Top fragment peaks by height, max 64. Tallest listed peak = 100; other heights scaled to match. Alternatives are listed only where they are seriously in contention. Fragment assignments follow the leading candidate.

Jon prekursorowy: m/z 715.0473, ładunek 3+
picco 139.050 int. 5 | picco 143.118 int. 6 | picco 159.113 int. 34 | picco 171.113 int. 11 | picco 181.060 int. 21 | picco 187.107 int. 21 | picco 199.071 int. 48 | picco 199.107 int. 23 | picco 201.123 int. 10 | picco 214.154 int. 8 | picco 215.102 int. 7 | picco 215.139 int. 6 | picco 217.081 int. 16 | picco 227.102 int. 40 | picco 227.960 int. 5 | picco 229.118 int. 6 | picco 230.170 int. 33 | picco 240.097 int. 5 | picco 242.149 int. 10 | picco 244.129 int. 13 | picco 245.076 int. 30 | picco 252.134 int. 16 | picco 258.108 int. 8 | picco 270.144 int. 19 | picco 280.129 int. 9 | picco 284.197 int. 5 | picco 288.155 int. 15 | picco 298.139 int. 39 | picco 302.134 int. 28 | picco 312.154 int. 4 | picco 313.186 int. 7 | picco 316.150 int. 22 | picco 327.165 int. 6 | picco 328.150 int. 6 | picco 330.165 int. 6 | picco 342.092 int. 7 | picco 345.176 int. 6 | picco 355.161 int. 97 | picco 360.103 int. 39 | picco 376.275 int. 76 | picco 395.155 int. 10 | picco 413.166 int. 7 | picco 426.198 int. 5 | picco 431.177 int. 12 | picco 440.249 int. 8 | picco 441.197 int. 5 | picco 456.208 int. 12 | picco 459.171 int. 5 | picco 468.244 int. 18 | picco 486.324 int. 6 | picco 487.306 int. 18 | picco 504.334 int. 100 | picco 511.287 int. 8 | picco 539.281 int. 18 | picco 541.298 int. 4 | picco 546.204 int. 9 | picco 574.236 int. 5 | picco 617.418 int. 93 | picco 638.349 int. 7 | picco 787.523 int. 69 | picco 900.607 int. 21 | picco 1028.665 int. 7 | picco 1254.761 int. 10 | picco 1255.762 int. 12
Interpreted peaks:
m/z 143.118: internal AV-CO
m/z 159.113: internal SV-CO
m/z 171.113: internal AV
m/z 187.107: internal SV
m/z 199.071: b_2-H2O
m/z 199.107: internal TP
m/z 201.123: internal DL-CO
m/z 214.154: internal QI-CO
m/z 215.102: internal VD
m/z 215.139: internal LT
m/z 217.081: b_2
m/z 227.102: internal PE
m/z 229.118: internal DL
m/z 230.170: intact tag
m/z 240.097: internal EQ-H2O
m/z 242.149: internal QI
m/z 245.076: internal DE
m/z 258.108: internal EQ
m/z 284.197: internal IAV
m/z 288.155: a_3
m/z 298.139: b_3-H2O
m/z 302.134: internal SVD
m/z 312.154: internal DLT-H2O
m/z 313.186: internal QIA
m/z 316.150: b_3
m/z 328.150: internal TPE
m/z 330.165: internal DLT
m/z 342.092: internal DED-H2O
m/z 355.161: internal PEQ
m/z 360.103: internal DED
m/z 376.275: y_1
m/z 413.166: b_4-H2O
m/z 431.177: b_4
m/z 456.208: internal TPEQ
m/z 459.171: internal VDED
m/z 468.244: internal PEQI
m/z 486.324: y_2-H2O
m/z 487.306: y_2-NH3
m/z 504.334: y_2
m/z 539.281: internal PEQIA
m/z 617.418: y_3
m/z 638.349: internal PEQIAV
m/z 787.523: y_5
m/z 900.607: y_6
m/z 1028.665: y_7
m/z 1254.761: y_9
m/z 1255.762: y_9 M+1
Candidates:
1) (+42.01)-SSVDEDLTPEQIAVLQK(+229.16) (firm, 99%)
Modifications: acetylation on the N-terminus and a TMT 6/10/11-plex tag on K17 | Molecular formula: C90[13C]4H156N21[15N]O34 | Calculated mass: 2142.1259 Da | Error: -2.7 ppm | Matched intensity: 88% | Backbone bonds with an ion: 10 of 16 | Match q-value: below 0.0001 | Protein match: Troponin C, isoform 3 (TpnC73F, P47949) | Position in protein: 2-18 | Taxon: Drosophila melanogaster | Observed mass: 2142.120 Da

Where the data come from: Biological source: Drosophila melanogaster. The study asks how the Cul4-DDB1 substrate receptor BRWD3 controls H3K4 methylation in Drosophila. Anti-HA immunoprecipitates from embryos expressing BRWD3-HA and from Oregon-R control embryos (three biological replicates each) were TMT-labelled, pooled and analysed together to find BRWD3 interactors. Sample details: material: embryos; time: 18-24 h after egg laying; extract: anti-HA immunoprecipitation; mixed conditions: BRWD3-HA IP and Oregon-R control IP, 3 replicates each. Proteolysis: trypsin. MS instrument: Orbitrap Fusion | fragmentation: HCD.